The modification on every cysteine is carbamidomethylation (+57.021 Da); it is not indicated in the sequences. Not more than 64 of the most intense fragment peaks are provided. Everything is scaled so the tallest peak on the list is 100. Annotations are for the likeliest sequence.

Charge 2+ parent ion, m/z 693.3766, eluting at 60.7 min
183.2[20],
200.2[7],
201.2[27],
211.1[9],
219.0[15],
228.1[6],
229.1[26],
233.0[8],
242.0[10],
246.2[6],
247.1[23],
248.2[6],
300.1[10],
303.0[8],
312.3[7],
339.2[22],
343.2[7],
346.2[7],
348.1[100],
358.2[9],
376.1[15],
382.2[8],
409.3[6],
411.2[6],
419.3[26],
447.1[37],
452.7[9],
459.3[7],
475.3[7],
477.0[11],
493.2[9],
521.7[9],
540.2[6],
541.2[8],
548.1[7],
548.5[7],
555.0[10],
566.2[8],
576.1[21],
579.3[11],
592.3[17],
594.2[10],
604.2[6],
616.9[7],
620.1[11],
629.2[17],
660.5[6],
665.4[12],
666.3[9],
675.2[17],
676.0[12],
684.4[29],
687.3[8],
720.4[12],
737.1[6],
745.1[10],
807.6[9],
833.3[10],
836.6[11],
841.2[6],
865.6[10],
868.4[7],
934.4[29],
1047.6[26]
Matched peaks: y2 +VK = 246.2 | y5 +ACD = 592.3 | y6 +Q = 720.4 | y7 +L = 833.3 | y8 +T = 934.4 | y9 +L = 1047.6 | b2 +PL = 211.1 | b3 +Q = 339.2 | b8 = 865.6 | y2-NH3 = 229.1 | y3-H2O = 343.2 | a2 = 183.2 | prec-H2O++ = 684.4
Match: PLQLTLQACDVK
Match probability: 0.99
Also possible: none found
Chemical formula: C60H104N16O19S; Intensity explained: 26%; Bond coverage: 8 of 11; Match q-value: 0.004; Protein match: Zinc finger ZZ-type and EF-hand domain-containing protein 1 (Zzef1, Q5SSH7); Order taken from the database: P1-L2, C9-D10, V11-K12

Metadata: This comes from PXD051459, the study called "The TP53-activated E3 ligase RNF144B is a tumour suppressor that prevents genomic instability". The origin of the sample is Mus musculus. The sample was digested using trypsin. The spectra come from Orbitrap Eclipse, and fragmentation was by HCD. The fragment scans are low resolution (about ±0.5 m/z).